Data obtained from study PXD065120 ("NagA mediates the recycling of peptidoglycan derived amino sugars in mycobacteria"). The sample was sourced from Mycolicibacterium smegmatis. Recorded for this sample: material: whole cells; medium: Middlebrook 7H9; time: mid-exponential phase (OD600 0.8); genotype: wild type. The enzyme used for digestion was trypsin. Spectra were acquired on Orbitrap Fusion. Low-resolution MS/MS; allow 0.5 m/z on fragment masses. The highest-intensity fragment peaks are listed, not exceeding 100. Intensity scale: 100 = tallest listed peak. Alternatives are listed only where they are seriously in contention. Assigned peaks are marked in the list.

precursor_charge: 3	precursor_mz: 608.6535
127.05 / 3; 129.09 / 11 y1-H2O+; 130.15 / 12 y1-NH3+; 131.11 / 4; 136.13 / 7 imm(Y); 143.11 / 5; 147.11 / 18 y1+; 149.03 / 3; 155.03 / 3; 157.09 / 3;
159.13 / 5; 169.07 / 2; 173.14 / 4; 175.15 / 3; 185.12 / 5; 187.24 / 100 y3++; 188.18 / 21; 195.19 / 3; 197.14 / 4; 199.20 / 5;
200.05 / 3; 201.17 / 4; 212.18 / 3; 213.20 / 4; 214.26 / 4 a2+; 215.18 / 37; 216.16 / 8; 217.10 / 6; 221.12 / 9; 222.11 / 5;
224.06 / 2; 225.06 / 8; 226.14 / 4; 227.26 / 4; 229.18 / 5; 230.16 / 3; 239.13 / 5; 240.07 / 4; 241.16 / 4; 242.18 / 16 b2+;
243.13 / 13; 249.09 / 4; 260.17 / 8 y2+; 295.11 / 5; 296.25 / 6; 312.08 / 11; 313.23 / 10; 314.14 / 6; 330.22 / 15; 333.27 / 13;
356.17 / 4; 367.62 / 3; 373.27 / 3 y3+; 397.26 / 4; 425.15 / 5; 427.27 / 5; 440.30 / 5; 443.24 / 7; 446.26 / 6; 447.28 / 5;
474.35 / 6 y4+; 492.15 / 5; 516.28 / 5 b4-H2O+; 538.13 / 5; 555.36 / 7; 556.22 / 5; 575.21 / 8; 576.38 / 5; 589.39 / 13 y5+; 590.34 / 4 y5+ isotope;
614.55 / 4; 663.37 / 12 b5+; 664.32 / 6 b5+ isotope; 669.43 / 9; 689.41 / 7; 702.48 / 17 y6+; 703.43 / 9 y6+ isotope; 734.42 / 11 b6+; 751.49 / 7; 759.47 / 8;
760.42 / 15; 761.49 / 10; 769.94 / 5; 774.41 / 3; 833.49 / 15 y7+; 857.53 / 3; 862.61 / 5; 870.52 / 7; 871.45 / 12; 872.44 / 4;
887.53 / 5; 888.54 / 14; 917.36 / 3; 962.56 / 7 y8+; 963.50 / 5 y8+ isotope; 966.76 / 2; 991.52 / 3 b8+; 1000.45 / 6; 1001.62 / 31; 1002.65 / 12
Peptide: KLYEEAQEMLDTLIK
Confidence: 99%
Not ruled out: none
Mods: none
Formula: C81H134N18O27S
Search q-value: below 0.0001
Species: Mycolicibacterium smegmatis
Measured neutral mass: 1822.939 Da
Residues whose order the peaks leave open: K1-L2, Y3-E5